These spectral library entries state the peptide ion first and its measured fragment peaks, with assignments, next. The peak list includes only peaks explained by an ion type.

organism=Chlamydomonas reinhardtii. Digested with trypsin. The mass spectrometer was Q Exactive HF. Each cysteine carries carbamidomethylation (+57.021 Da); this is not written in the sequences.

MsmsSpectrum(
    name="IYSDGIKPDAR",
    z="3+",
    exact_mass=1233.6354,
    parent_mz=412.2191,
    peaks=[(246.156, 9999, "y2"), (458.238, 8035, "y4"), (586.329, 5033, "y5"), (136.076, 3739, "Y immonium"), (756.440, 3397, "y7"), (175.119, 2894, "y1"), (871.467, 1597, "y8"), (249.160, 1388, "a2"), (260.088, 1114, "int SDG"), (568.312, 1010, "y5-H2O"), (699.410, 982, "y6"), (479.751, 947, "y9^2"), (470.754, 887, "y9-H2O^2"), (436.237, 848, "y8^2"), (293.670, 582, "y5^2"), (441.211, 550, "y4-NH3"), (341.185, 326, "int KPD")]
)
Estimated probability: 99%

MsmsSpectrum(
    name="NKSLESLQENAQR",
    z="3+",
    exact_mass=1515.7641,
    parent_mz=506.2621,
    peaks=[(745.364, 9999, "y6"), (617.301, 9459, "y5"), (728.334, 6830, "y6-NH3"), (488.261, 5136, "y4"), (641.325, 2700, "b6-H2O"), (659.340, 2142, "b6"), (175.119, 1952, "y1"), (364.179, 1179, "y6-H2O^2"), (563.285, 1063, "b10-H2O^2"), (374.214, 945, "y3"), (572.303, 613, "b5"), (303.177, 539, "y2"), (555.280, 499, "b5-NH3"), (243.144, 475, "b2"), (102.055, 371, "E immonium"), (158.093, 345, "y1-NH3")]
)
Estimated probability: 99%

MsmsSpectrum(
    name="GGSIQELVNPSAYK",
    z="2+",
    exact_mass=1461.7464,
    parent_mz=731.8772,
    peaks=[(565.299, 9999, "y5"), (679.342, 9123, "y6"), (1020.533, 4876, "y9"), (891.492, 4391, "y8"), (778.404, 2440, "y7"), (129.102, 725, "y1-H2O"), (147.113, 597, "y1"), (136.076, 581, "Y immonium"), (297.155, 505, "b4-H2O"), (381.212, 455, "y3"), (310.176, 421, "y2")]
)
Estimated probability: 99%

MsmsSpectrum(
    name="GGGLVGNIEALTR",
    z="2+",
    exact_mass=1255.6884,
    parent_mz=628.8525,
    peaks=[(873.482, 9999, "y8"), (972.546, 4660, "y9"), (589.331, 1111, "y5"), (257.161, 611, "a4"), (460.288, 471, "y4"), (816.462, 468, "y7"), (285.156, 352, "b4"), (702.410, 300, "y6"), (175.120, 268, "y1"), (571.315, 189, "y5-H2O"), (415.216, 135, "int EALT")]
)
Estimated probability: 99%